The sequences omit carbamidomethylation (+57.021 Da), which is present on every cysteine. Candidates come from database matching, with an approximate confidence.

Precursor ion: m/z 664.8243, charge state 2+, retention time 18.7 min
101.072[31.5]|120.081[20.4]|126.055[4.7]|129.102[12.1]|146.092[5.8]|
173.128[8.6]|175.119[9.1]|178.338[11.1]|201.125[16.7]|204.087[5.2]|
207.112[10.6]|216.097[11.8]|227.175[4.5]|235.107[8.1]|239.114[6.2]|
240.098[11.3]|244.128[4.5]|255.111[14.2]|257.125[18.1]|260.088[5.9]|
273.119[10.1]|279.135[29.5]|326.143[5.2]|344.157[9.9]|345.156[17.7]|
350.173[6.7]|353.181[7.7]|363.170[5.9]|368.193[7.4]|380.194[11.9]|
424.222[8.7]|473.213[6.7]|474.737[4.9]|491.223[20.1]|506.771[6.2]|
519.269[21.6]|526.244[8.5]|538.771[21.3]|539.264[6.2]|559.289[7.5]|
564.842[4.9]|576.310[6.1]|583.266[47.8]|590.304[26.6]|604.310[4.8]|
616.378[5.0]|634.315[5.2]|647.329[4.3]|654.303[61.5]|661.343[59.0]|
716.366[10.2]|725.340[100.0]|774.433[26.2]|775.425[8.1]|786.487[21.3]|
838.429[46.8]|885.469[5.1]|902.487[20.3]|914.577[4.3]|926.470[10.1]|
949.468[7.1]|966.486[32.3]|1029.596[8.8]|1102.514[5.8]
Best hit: FSQQLAAGGM(ox)FR
P(correct): 0.99
Modified residues: oxidation on M10
Elemental formula: C58H89N17O17S
Calculated monoisotopic mass: 1327.6343 Da
Backbone bonds with an ion: 8 of 11
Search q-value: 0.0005
Order taken from the database: F1-S2, G9-F11
Peak annotations:
ion	m/z
y1	175.119
y4	526.244
y5	583.266
y6	654.303
y7	725.340
y8	838.429
y9	966.486
b2	235.107
b3	363.170
b4	491.223
b5	604.310
y5-CH4SO	519.269
y6-CH4SO	590.304
y7-CH4SO	661.343
y9-CH4SO	902.487
y9-NH3	949.468
y10-NH3 2+	539.264
b3-H2O	345.156
b4-H2O	473.213
a2	207.112
a5	576.310
internal-SQ	216.097
internal-QQ	257.125
internal-SQQ	344.157
Q immonium	101.072
F immonium	120.081

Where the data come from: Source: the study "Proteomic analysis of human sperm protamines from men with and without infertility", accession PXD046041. The material is from Homo sapiens. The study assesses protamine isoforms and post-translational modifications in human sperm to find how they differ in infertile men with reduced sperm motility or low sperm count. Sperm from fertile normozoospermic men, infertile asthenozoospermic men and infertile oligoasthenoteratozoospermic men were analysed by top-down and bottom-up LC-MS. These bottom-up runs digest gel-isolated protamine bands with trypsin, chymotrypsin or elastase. Sample details: material: sperm; extract: acid-extracted protamines, gel bands of protamine 1 and 2. The peptides come from proteins digested with trypsin. The spectra were recorded on Orbitrap Fusion Lumos.